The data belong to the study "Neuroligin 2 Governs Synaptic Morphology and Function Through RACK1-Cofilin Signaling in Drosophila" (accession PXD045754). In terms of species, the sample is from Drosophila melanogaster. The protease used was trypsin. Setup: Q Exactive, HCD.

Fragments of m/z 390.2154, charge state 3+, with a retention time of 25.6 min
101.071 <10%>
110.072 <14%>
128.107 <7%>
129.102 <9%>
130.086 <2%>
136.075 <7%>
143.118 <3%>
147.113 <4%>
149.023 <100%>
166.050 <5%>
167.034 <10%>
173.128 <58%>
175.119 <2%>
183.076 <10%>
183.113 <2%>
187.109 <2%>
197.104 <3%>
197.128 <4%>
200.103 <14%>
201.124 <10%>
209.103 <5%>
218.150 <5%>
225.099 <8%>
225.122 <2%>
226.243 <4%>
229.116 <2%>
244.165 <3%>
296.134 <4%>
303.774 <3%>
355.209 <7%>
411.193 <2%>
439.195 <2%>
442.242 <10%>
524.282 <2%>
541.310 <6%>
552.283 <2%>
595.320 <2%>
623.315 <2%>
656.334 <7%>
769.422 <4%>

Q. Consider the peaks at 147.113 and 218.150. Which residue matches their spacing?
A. The separation is 71.037, consistent with alanine (A) at residue mass 71.037.

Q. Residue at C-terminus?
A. Lysine (K).

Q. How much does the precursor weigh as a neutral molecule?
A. M = (m/z − 1.00728) × 3 = 1167.624 Da.

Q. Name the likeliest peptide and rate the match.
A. TVAQLDVSHAK
ID confidence: firm

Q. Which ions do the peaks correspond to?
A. 147.113 is y1 +K, 218.150 is y2 +A, 355.209 is y3 +H, 442.242 is y4 +S, 541.310 is y5 +V, 656.334 is y6 +D, 769.422 is y7 +L, 201.124 is b2 +TV, 129.102 is y1-H2O, 130.086 is y1-NH3, 524.282 is y5-NH3, 183.113 is b2-H2O, 173.128 is a2, 244.165 is a3, 296.134 is internal SHA, 439.195 is internal DVSH, 101.071 is imm(Q), 110.072 is imm(H)